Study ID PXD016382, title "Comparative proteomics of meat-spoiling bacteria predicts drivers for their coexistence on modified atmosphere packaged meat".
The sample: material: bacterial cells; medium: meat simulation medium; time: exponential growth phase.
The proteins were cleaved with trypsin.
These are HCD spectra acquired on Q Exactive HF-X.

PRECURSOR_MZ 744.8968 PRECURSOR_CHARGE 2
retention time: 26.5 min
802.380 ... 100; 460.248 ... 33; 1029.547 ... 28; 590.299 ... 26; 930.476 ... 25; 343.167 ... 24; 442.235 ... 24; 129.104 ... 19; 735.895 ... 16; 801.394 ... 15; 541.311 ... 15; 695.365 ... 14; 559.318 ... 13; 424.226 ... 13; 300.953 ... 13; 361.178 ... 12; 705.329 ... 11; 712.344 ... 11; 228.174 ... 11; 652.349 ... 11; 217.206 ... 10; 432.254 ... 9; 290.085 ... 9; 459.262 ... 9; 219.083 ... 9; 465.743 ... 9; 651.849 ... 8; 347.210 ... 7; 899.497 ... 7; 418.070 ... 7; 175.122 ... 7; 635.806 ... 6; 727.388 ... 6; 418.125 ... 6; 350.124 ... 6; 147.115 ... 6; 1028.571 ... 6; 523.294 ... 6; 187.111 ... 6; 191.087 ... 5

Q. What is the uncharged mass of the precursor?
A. 1487.779 Da, obtained as 2 × (m/z − 1.00728).

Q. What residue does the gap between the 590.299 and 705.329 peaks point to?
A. The residue matching the gap of 115.030 is asparagine (N) with deamidation, residue mass 115.027.

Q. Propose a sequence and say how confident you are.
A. VSSSVVKPN(+0.98)NEATR
Confidence: near certain

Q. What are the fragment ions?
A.
802.380: y7+
460.248: b5+
1029.547: y9+
590.299: y5+
930.476: y8+
343.167: b4-H2O+
442.235: b5-H2O+
735.895: precursor-H2O++
541.311: b6-H2O+
695.365: y13++
559.318: b6+
361.178: b4+
705.329: y6+
228.174: internal VK
652.349: y12++ M+1
432.254: a5+
465.743: y8++
651.849: y12++
347.210: y3+
899.497: b9+
175.122: y1+
187.111: b2+

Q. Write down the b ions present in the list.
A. b2, b4, b5, b6 and b9.

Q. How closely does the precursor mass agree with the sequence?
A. The calculated m/z is 744.8863, so the error is +14.1 ppm.